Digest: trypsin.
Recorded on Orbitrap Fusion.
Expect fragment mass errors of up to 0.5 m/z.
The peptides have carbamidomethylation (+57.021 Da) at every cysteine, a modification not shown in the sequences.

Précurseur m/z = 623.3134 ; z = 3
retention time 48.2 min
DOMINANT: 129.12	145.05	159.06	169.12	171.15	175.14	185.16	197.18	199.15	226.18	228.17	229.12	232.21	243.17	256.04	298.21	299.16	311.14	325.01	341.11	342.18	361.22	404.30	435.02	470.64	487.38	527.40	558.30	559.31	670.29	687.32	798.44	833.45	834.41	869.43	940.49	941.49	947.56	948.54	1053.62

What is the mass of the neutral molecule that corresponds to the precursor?
That works out to 1866.918 Da: (m/z − 1.00728) × 3.

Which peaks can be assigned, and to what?
y1 175.14
y2 232.21
y4 404.30
y7 798.44
y8 869.43
y9 940.49
y9 2+ 470.64
y10 1053.62
y10 2+ 527.40
b2 145.05
b4 361.22
y9 13C 941.49

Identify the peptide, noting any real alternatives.
* SGTDINGAVLAAEHQTAGR: very strong